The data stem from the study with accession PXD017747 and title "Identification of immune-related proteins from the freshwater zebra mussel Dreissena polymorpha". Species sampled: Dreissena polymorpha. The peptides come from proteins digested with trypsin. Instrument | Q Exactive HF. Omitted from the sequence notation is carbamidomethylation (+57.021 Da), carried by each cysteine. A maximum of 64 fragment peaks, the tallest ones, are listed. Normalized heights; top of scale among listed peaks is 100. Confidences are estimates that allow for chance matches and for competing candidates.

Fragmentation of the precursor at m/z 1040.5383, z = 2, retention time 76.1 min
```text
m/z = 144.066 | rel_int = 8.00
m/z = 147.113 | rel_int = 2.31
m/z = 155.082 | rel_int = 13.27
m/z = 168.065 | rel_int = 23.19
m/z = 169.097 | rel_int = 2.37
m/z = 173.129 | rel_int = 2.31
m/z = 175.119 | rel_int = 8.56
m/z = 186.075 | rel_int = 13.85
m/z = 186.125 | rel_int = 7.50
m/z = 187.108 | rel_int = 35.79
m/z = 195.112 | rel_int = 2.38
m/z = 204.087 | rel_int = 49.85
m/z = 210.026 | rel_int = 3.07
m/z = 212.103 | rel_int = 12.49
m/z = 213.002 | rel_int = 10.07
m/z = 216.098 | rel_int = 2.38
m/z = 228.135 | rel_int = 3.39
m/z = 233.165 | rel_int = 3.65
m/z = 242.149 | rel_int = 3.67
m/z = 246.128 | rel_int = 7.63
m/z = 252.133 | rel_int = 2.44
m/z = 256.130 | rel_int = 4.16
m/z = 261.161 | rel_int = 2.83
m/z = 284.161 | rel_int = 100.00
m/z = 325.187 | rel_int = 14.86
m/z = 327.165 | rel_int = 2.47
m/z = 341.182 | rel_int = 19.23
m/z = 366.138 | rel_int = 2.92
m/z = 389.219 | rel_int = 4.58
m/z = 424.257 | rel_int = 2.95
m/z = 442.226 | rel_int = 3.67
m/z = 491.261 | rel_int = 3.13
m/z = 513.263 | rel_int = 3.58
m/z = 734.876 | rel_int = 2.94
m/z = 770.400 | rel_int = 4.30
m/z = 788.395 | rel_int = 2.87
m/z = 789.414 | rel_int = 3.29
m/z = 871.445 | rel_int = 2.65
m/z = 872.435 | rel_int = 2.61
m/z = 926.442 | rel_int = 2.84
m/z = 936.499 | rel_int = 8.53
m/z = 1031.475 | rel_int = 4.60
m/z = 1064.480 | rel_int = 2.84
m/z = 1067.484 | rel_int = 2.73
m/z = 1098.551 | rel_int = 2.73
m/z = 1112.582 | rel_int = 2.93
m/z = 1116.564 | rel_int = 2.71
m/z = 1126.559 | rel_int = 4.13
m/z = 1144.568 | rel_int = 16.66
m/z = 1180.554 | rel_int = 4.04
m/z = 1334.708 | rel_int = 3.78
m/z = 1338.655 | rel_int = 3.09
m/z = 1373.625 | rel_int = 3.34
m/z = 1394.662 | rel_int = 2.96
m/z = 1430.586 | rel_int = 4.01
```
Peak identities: 187.108 y2 +PA; 284.161 y3 +P; 341.182 y4 +G; 442.226 y5 +T; 513.263 y6 +A; 936.499 y10; 788.395 b7; 1031.475 b9 +QD; 1144.568 b10 +L; 734.876 b13(2+) +PNI; 169.097 y2-H2O; 1126.559 b10-H2O; 1338.655 b12-NH3; 246.128 a2; 1116.564 a10; 155.082 int. GP; 195.112 int. PP; 212.103 int. PN; 228.135 int. NI; 242.149 int. IQ; 252.133 int. GPP; 256.130 int. TGP; 325.187 int. LPN; 327.165 int. ATGP; 424.257 int. PNIV
Plausible peptides:
1. CITKDGIQDLPNIVATGPPA: 90%
Formula: C90H150N24O30S; Intensity explained: 59%; Bond coverage: 9 of 19; Order not shown by the fragments: C1-I7, Q8-D9, P11-I13, P19-A20